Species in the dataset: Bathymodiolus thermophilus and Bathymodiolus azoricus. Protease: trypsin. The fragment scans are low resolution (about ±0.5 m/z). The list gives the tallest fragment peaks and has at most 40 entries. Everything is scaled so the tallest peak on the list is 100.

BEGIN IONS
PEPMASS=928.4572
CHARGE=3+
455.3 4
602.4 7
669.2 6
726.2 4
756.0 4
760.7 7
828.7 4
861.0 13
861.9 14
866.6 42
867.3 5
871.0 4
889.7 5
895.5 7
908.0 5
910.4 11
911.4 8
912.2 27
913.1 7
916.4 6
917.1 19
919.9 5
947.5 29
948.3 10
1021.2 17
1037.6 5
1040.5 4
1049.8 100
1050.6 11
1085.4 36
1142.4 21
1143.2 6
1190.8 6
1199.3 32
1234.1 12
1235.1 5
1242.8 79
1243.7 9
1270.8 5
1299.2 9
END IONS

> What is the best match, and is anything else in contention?
1) VSISNNAGFATTTYQQDFHVFPNPK, 99%

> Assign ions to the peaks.
y4 = 455.3 | y5 = 602.4 | b7-NH3 = 669.2 | b8-NH3 = 726.2 | y12 2+ = 760.7 | y14 2+ = 861.9 | y23 3+ = 866.6 | y24 3+ = 895.5 | y15 2+ = 912.2 | y16 2+ = 947.5 | y17 2+ = 1021.2 | y18-H2O 2+ = 1040.5 | y18 2+ = 1049.8 | y19 2+ = 1085.4 | y20 2+ = 1142.4 | y21 2+ = 1199.3 | y22 2+ = 1242.8 | b23 2+ = 1270.8 | y23 2+ = 1299.2

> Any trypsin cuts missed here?
No, none.

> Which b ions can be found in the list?
b23.

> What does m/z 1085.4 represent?
Identity of m/z 1085.4: y19 2+ - the last 19 residues (AGFATTTYQQDFHVFPNPK), charge 2+.

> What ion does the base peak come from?
mz=1049.8; ion=y18 2+; description=the last 18 residues (GFATTTYQQDFHVFPNPK), charge 2+